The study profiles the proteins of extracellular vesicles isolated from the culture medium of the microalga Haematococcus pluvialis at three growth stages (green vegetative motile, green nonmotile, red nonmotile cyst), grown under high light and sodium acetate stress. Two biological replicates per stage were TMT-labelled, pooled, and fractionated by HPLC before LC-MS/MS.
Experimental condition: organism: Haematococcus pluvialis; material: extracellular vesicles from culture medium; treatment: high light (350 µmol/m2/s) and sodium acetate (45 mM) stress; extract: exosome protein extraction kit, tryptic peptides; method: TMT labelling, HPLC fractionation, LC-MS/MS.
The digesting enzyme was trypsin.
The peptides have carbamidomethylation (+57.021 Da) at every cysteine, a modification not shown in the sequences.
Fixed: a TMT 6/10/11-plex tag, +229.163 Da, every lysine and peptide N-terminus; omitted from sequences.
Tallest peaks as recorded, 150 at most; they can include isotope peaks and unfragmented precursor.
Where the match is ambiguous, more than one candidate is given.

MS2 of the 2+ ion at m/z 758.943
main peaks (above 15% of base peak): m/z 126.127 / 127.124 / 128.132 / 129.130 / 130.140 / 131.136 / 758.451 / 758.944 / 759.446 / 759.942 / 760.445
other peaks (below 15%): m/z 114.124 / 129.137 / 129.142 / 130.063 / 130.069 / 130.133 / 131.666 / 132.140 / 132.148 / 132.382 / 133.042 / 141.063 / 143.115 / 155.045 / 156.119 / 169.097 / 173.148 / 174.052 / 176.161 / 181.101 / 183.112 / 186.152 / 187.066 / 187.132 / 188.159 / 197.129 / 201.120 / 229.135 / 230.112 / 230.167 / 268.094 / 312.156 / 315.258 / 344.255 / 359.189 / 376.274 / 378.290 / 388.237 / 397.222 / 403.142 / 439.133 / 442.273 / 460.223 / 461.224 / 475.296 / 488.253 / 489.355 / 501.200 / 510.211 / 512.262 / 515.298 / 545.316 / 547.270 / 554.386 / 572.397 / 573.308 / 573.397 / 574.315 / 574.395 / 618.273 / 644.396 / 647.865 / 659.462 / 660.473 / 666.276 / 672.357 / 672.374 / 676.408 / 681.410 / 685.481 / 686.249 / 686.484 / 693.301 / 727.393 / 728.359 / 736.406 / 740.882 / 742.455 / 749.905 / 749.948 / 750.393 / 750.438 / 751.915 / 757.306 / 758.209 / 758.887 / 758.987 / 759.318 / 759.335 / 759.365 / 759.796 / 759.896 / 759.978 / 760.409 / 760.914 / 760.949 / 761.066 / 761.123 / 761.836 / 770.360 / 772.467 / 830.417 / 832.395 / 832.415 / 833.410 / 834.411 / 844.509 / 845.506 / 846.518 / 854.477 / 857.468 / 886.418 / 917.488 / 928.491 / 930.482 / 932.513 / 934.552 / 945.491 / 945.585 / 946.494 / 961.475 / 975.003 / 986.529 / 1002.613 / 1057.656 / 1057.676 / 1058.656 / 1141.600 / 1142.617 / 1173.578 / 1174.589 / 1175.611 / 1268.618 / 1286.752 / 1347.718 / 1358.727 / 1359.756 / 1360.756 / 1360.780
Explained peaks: 126.127 reporter ion, 127.124 reporter ion, 128.132 reporter ion, 129.130 reporter ion, 129.137 reporter ion, 129.142 reporter ion, 130.133 reporter ion, 130.140 reporter ion, 131.136 reporter ion, 132.140 reporter ion 13C, 133.042 immonium C(cam), 376.274 y1, 460.223 b2, 461.224 b2 13C, 545.316 a3, 554.386 y3-H2O, 572.397 y3, 573.308 b3, 573.397 y3 13C, 574.315 b3 13C, 672.374 b4, 685.481 y4, 686.484 y4 13C, 750.438 precursor-NH3(2+), 758.944 precursor(2+), 832.415 b5, 833.410 b5 13C, 845.506 y5, 945.491 b6, 946.494 b6 13C, 1057.656 y7, 1058.656 y7 13C, 1141.600 b8
Putative peptide: DDLVCLPVK [confident, 99%]
Calculated monoisotopic mass: 1515.8736 Da | Bond coverage: 6 of 8 | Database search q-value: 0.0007 | Observed mass: 1515.871 Da